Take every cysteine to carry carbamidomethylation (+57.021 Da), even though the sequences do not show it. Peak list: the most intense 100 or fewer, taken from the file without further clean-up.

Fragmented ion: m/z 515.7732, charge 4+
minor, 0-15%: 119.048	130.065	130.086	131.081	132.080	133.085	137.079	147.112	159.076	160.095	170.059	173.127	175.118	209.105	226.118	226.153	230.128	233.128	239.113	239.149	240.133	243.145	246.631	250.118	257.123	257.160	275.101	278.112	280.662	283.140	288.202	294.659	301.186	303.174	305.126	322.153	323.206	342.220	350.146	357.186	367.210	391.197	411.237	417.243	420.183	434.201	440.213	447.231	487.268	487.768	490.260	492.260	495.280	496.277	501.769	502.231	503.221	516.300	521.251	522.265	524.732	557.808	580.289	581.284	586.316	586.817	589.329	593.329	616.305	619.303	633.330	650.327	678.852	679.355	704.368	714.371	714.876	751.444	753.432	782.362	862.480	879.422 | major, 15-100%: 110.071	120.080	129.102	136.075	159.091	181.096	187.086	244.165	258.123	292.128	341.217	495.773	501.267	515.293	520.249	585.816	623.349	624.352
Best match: NKNYLAWYQQKPGQPPK (99%)
Modifications: none; Molecular formula: C96H142N26O25; Monoisotopic mass: 2059.0639 Da; Precursor error: -0.1 ppm; Matched intensity: 63%; Bond coverage: 11 of 16; Source protein: Immunoglobulin kappa variable 4-1 (IGKV4-1, P06312); Measured neutral mass: 2059.064 Da
Ions assigned: 129.10: y1-18, 130.09: y1-17, 136.08: immonium Y, 137.08: immonium Y 13C, 147.11: y1, 159.09: immonium W, 160.10: immonium W 13C, 226.12: b2-17, 226.15: y2-18, 230.13: int. AW-28, 243.15: b2, 244.17: y2, 250.12: int. NY-28, 257.12: int. QQ, 257.16: int. QK, 258.12: int. AW, 278.11: int. NY, 283.14: int. PGQ, 292.13: int. YQ, 322.15: int. WY-28, 323.21: y3-18, 341.22: y3, 342.22: y3 13C, 350.15: int. WY, 357.19: b3, 391.20: int. NYL, 411.24: int. QKPG, 420.18: int. YQQ, 495.77: y9-17^2+, 496.28: y9-17^2+ 13C, 503.22: b4-17, 520.25: b4, 521.25: b4 13C, 585.82: y10^2+, 586.32: y10^2+ 13C, 586.82: y10^2+ 13C2, 616.31: b5-17, 623.35: y6, 624.35: y6 13C, 633.33: b5, 678.85: y11^2+, 679.36: y11^2+ 13C, 704.37: b6, 714.37: y12^2+, 714.88: y12^2+ 13C, 751.44: y7, 862.48: y8-17

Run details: The origin of the sample is Homo sapiens. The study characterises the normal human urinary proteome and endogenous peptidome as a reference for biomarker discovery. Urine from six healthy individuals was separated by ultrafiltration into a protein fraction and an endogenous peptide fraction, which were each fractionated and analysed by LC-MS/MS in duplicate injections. Tandem mass spectra were obtained by HCD.